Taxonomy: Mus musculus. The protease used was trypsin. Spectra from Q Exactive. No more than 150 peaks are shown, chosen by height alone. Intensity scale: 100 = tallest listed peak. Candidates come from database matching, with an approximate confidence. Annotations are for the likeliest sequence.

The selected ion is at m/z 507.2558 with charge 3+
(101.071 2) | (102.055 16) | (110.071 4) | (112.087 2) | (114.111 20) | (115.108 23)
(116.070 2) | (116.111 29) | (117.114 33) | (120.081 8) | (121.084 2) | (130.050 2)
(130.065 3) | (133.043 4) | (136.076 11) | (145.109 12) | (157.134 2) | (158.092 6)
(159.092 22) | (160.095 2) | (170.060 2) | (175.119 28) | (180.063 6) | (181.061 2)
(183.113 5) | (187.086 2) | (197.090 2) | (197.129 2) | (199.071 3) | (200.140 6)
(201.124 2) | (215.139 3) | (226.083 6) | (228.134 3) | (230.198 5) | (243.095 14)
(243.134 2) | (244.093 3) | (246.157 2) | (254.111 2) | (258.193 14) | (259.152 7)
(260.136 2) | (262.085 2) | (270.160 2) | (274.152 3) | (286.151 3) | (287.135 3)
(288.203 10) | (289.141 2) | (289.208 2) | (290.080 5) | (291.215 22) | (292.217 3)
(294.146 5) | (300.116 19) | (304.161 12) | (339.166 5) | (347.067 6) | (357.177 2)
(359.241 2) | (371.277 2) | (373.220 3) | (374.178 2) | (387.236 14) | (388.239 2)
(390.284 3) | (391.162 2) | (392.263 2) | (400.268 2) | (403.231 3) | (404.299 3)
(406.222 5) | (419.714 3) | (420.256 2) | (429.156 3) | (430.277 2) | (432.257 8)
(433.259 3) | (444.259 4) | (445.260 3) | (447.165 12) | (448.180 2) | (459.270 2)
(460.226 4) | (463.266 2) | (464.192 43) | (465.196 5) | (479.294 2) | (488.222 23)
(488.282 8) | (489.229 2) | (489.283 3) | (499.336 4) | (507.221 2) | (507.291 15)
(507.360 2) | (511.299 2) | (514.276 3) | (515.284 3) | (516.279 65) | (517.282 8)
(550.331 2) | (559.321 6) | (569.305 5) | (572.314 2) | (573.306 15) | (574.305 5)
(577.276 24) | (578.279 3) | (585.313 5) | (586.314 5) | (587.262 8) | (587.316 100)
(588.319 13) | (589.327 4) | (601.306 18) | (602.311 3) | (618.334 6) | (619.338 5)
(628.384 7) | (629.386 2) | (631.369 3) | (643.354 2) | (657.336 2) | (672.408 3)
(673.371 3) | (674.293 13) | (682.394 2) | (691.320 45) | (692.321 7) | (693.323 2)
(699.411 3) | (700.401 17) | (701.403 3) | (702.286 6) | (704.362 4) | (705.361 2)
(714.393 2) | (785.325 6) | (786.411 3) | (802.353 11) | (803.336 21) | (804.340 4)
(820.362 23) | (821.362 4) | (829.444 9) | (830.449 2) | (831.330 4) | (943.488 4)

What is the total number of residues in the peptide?
Peptide length = 11 residues.

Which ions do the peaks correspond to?
175.119: y1
304.161: y2
464.192: y3
577.276: y4
289.141: y4^2
691.320: y5
820.362: y6
258.193: b1
387.236: b2
516.279: b3
587.316: b4
700.401: b5
829.444: b6
943.488: b7
158.092: y1-NH3
286.151: y2-H2O
287.135: y2-NH3
447.165: y3-NH3
674.293: y5-NH3
802.353: y6-H2O
803.336: y6-NH3
569.305: b4-H2O
682.394: b5-H2O
230.198: a1
359.241: a2
488.282: a3
559.321: a4
672.408: a5
200.140: internal NL-CO
215.139: internal LE-CO
226.083: internal EN-H2O
228.134: internal NL
243.134: internal LE
244.093: internal EN
262.085: internal C[Carbamidomethyl]E-CO
290.080: internal C[Carbamidomethyl]E
339.166: internal LEN-H2O
357.177: internal LEN
102.055: immonium E
112.087: immonium R-NH3
133.043: immonium C(cam)
145.109: tag ion
114.111: reporter
115.108: reporter
116.111: reporter
117.114: reporter
388.239: b2 M+1
465.196: y3 M+1
489.283: a3 M+1
517.282: b3 M+1
578.279: y4 M+1
588.319: b4 M+1
589.327: b4 M+2
692.321: y5 M+1
693.323: y5 M+2
701.403: b5 M+1
804.340: y6-NH3 M+1
821.362: y6 M+1
830.449: b6 M+1

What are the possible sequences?
[iTRAQ4plex]-LEEALENLC[Carbamidomethyl]ER
Assignment confidence: secure, 99%
Lower-ranked matches: none close

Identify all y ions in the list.
y1, y2, y3, y4, y5 and y6.

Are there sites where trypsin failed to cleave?
No missed sites.

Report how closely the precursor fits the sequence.
We calculate m/z 507.2563, so the error is -0.9 ppm.

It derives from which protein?
Protein canopy homolog 4 (Cnpy4, Q8BQ47), residues 92 to 102.